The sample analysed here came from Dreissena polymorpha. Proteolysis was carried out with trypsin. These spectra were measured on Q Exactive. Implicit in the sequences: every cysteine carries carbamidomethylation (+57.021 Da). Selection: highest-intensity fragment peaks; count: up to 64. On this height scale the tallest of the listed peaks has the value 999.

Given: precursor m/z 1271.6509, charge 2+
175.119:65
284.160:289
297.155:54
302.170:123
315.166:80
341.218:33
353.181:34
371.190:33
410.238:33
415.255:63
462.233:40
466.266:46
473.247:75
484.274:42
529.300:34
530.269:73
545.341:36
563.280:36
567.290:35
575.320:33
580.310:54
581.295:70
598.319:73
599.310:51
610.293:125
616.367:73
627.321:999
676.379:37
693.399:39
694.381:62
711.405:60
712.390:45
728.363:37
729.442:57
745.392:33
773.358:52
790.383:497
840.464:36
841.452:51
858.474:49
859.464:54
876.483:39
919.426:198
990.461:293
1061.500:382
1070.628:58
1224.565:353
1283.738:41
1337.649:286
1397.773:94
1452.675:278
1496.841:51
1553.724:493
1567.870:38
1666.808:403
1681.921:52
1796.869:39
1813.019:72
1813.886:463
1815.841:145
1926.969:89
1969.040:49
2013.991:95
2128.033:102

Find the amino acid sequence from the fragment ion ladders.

In neutral form, the 2+ precursor at m/z 1271.6509 has a mass of 2541.287 Da.

y ladder (C-terminus first), start = water + proton (19.018):
y1 175.119: +156.101 = R
y? 473.247: +298.128 = a gap, left open
y? 530.269: +57.022 = G
y? 627.321: +97.052 = P
y? 790.383: +163.062 = Y
y? 919.426: +129.043 = E
y? 990.461: +71.035 = A
y? 1061.500: +71.039 = A
y? 1224.565: +163.065 = Y
y? 1337.649: +113.084 = L/I
y? 1452.675: +115.026 = D
y? 1553.724: +101.049 = T
y? 1666.808: +113.084 = L/I
y? 1813.886: +147.078 = F
y? 1926.969: +113.083 = L/I
y? 2013.991: +87.022 = S
y? 2128.033: +114.042 = N
Interval from the last y ion to the full peptide (MH+): 414.26 = a gap, left open

b series, N-terminal end first, starting from the mass of a proton (1.007):
b? 302.170: +301.163 = a gap, left open
b? 415.255: +113.085 = L/I
b? 529.300: +114.045 = N
b? 876.483: +347.183 = a gap, left open

Result: [301.163 Da]LNSLFLTDLYAAEYPG[298.128 Da]R, incomplete where a mass is shown. Leu and Ile weigh the same, so both are written L.

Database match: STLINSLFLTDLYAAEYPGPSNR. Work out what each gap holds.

- STL: calculated 301.164, observed 301.163
- PSN: calculated 298.128, observed 298.128
Peptide mass: 2541.275 Da (calculated).

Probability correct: 0.99
Peaks accounted for:
- y1+, 175.12
- b3-H2O+, 284.16
- int INS-H2O, 297.16
- b3+, 302.17
- int INS, 315.17
- int LIN, 341.22
- b4+, 415.26
- int NSLF, 462.23
- y4+, 473.25
- b5+, 529.30
- y5+, 530.27
- b6-H2O+, 598.32
- y6-NH3+, 610.29
- y6+, 627.32
- b7-H2O+, 711.41
- b7-NH3+, 712.39
- y7-NH3+, 773.36
- y7+, 790.38
- b8-H2O+, 858.47
- b8-NH3+, 859.46
- b8+, 876.48
- y8+, 919.43
- y9+, 990.46
- y10+, 1061.50
- y11+, 1224.57
- y12+, 1337.65
- y13+, 1452.68
- y14+, 1553.72
- y15+, 1666.81
- y16+, 1813.89
- y17+, 1926.97
- y18+, 2013.99
- y19+, 2128.03